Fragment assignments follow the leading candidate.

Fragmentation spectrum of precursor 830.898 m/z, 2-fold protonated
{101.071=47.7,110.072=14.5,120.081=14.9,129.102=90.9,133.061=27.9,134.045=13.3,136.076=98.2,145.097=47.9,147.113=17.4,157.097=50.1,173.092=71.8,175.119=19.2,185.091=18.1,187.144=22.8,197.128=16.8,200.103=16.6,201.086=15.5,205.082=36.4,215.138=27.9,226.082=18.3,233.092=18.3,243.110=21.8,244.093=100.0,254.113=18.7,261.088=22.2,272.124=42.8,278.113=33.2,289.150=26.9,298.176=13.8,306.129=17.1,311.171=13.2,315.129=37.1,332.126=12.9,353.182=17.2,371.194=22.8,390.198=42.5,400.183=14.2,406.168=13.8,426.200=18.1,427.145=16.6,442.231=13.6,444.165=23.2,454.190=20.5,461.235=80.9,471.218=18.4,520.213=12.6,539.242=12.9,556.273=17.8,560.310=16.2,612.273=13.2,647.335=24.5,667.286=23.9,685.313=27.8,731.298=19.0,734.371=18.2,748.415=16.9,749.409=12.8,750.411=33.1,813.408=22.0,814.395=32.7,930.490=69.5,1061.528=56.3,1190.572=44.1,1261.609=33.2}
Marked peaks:
- 147.113: y1
- 390.198: y3
- 461.235: y4
- 647.335: y6
- 734.371: y7
- 930.490: y9
- 1061.528: y10
- 1190.572: y11
- 1261.609: y12
- 157.097: b2
- 272.124: b3
- 400.183: b4
- 471.218: b5
- 731.298: b7
- 813.408: y8-H2O
- 814.395: y8-NH3
- 254.113: b3-H2O
- 454.190: b5-NH3
- 129.102: a2
- 315.129: internal DQA
- 332.126: internal AEM
- 371.194: internal VPSS
- 442.231: internal PSSVA
- 556.273: internal PSSVAN
- 101.071: imm. Q
Match: GVDQAEMVPSSVANEK
Reliability: confident
Share of listed intensity explained: 46%
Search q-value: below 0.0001
Protein match: Heterochromatin protein 1 (Su(var)205, P05205)
Residues: 170-185
Species: Drosophila melanogaster
Precursor neutral mass: 1659.781 Da

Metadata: Species of origin: Drosophila melanogaster. The protease here was trypsin. Mass spectrometer Q Exactive, fragmentation HCD.